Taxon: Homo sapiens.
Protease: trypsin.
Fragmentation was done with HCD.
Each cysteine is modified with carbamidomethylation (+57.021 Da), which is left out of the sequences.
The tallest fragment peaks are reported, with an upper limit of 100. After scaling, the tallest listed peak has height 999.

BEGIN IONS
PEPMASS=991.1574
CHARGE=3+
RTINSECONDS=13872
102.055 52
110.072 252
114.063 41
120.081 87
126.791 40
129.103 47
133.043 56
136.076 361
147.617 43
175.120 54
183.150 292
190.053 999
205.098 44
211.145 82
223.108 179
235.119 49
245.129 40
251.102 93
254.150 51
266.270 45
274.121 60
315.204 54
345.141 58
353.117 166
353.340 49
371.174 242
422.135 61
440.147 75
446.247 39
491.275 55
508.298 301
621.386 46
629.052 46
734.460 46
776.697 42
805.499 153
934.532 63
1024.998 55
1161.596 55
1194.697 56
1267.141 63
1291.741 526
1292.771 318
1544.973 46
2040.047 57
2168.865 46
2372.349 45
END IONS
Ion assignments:
y1 175.12
y4 508.30
y5 621.39
y6 734.46
y7 805.50
y8 934.53
y10 1194.70
y11 1291.74
y19²⁺ 1161.60
b1 190.05
b2 353.12
b3 440.15
y4-NH3 491.28
b3-H2O 422.14
PL-CO internal 183.15
PL internal 211.15
YS-CO internal 223.11
HP internal 235.12
PF internal 245.13
YS internal 251.10
LC internal 274.12
TQD internal 345.14
PLC internal 371.17
Imm-E 102.06
Imm-H 110.07
Imm-F 120.08
Imm-C(cam) 133.04
Imm-Y 136.08
Best match: (ac)-M(ox)YSPLCLTQDEFHPFIEALLPHVR (0.50); (ac)-M(ox)YSPICLTQDEFHPFIEALLPHVR (0.50)
Mass alone cannot separate the I and L versions.
Precursor neutral mass: 2970.450 Da